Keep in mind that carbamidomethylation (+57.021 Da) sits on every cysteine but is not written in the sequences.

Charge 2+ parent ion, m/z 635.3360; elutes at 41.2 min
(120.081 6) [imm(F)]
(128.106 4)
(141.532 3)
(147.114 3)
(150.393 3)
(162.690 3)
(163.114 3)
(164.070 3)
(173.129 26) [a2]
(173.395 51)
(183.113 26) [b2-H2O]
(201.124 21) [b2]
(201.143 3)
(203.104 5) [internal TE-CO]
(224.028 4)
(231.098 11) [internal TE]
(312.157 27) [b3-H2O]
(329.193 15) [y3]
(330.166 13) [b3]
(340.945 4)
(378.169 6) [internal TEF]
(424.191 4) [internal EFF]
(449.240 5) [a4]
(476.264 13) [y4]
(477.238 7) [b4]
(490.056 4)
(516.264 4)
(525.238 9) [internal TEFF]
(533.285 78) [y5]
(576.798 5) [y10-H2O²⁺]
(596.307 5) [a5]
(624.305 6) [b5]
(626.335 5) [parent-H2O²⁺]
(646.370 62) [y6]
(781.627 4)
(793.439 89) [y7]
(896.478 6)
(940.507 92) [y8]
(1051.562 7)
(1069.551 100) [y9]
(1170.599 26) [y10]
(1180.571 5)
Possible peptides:
  VTEFFIGFGPR: firm
Modifications: none; Error: +1.6 ppm; Share of listed intensity explained: 85%; Bonds covered: 8 of 10; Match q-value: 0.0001; From protein: Zinc metalloprotease Rip1 (rip1, A0A0D8FVV5); Residues: 82-92; Protein's organism: Ferrimicrobium acidiphilum

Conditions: Sample: Ferrimicrobium acidiphilum DSM 19497. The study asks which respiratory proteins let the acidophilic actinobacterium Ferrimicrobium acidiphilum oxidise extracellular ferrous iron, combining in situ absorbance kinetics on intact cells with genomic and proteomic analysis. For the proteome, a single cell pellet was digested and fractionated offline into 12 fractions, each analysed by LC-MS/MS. The sample: run type: fraction series; strain: DSM 19497; material: cells; fraction: basic reverse phase fraction 04. Digestion: trypsin. Tandem mass spectra were obtained on Orbitrap Fusion by means of HCD fragmentation.